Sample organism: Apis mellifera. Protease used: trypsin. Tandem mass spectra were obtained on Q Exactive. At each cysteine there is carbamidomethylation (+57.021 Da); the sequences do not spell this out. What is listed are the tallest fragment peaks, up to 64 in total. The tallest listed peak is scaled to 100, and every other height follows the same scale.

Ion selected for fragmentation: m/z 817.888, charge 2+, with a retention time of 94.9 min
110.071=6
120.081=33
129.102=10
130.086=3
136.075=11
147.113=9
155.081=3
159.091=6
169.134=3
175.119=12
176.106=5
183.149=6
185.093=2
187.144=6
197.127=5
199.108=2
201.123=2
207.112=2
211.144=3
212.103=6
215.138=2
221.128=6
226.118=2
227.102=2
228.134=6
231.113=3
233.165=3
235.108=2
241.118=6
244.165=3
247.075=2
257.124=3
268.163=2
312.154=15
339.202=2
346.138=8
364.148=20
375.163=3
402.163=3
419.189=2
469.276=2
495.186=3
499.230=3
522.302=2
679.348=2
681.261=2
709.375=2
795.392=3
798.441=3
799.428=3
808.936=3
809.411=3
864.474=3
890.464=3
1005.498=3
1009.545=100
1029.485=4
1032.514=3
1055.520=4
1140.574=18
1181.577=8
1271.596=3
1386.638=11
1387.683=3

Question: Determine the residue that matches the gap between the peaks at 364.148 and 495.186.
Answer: Taking the difference yields 131.038, in agreement with methionine (M), residue mass 131.040.

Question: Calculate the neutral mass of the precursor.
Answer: The value is 1633.761 Da, the product of (m/z − 1.00728) and 2.

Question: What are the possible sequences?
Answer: FTDMMPNYLSFIR
Match confidence: 99%

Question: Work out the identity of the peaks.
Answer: 175.119 y1, 522.302 y4, 798.441 y6, 1009.545 y8, 1140.574 y9, 1271.596 y10, 1386.638 y11, 364.148 b3, 495.186 b4, 231.113 b2-H2O, 346.138 b3-H2O, 221.128 a2, 201.123 int(LS), 207.112 int(SF-CO), 212.103 int(PN), 235.108 int(SF), 247.075 int(DM), 375.163 int(PNY), 120.081 imm F, 136.075 imm Y

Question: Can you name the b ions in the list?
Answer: b3 and b4.

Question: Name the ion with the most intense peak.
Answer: At m/z 1009.545 the ion is y8, which denotes the last 8 residues (PNYLSFIR), charge 1+.